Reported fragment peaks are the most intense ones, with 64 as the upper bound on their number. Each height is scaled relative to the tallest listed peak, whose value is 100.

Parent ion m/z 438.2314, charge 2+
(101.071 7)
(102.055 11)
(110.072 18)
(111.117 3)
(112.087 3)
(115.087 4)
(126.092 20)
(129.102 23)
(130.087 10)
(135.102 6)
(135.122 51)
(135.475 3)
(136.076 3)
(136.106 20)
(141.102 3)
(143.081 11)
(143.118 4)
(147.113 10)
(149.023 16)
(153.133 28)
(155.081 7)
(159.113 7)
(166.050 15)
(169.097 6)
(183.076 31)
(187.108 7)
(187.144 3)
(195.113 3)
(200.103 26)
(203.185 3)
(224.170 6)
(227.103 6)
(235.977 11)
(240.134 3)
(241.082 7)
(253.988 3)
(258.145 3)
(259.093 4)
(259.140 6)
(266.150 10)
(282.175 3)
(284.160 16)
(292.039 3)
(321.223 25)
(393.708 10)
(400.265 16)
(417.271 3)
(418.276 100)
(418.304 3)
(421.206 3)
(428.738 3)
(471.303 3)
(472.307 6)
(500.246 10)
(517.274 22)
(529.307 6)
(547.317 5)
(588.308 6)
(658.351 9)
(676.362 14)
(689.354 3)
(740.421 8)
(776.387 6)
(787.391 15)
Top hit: AQEEPPAK(+6), 99%
Molecular formula: C31[13C]6H60N10O14; Share of listed intensity explained: 58%; Bond coverage: 6 of 7; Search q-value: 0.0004; Protein match: Apoptotic chromatin condensation inducer in the nucleus (Acin1, Q9JIX8); Location: 1201-1208; Organism: Mus musculus; Order not fixed by the main ion series: A1-Q2
Ion assignments:
153.133  y1
224.170  y2
321.223  y3
418.276  y4
547.317  y5
676.362  y6
200.103  b2
135.122  y1-H2O
136.106  y1-NH3
400.265  y4-H2O
529.307  y5-H2O
658.351  y6-H2O
787.391  y7-NH3
393.708  y7-H2O^2
183.076  b2-NH3
141.102  internal PA-CO
169.097  internal PA
195.113  internal PP
227.103  internal EP
241.082  internal EE-H2O
259.093  internal EE
266.150  internal PPA
101.071  Imm-Q
102.055  Imm-E

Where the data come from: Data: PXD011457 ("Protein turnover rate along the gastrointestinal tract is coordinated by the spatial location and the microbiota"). This sample is of Mus musculus origin. The sample: treatment: germ-free. The digest was prepared with trypsin. Fragmentation: HCD.